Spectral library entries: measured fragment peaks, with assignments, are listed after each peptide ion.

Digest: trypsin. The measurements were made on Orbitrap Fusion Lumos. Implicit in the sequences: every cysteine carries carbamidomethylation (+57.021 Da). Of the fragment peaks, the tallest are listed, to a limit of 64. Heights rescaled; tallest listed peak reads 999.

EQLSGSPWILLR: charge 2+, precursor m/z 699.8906
102.05   70 [a1]
129.07   197
145.06   11 [int(SG)]
147.08   77
173.13   34 [int(LS-CO)]
175.12   113 [y1]
195.08   23
201.12   46 [int(LS)]
204.10   10
212.10   70
214.15   16
223.07   41
230.11   19 [a2]
232.09   17 [int(SGS)]
240.10   393 [b2-H2O]
241.08   72 [b2-NH3]
256.14   29 [int(PW-CO)]
258.11   309 [b2]
284.14   57 [int(PW)]
288.20   70 [y2]
308.16   30
312.15   12
325.19   67
327.17   13
336.16   14
345.18   12 [int(LSGS)]
353.18   115 [b3-H2O]
371.19   35 [b3]
384.26   10 [y3-NH3]
395.19   16
397.22   54 [int(PWI)]
401.29   152 [y3]
405.17   16
412.22   11
422.20   31
423.19   18
440.21   58 [b4-H2O]
479.22   33
497.23   17 [b5-H2O]
510.31   26 [int(PWIL)]
514.37   75 [y4]
515.23   11
566.26   17
584.27   20 [b6-H2O]
610.30   12
623.39   11 [int(PWILL)]
628.31   24
654.36   12
723.38   16
741.39   18
780.48   27 [y6-NH3]
797.50   759 [y6]
866.53   32 [y7-H2O]
884.53   175 [y7]
923.55   39 [y8-H2O]
941.55   521 [y8]
998.57   11
1010.57   88 [y9-H2O]
1028.59   999 [y9]
1038.57   12
1123.67   38 [y10-H2O]
1141.67   669 [y10]
1251.72   33 [y11-H2O]
1252.71   18 [y11-NH3]
ID confidence: firm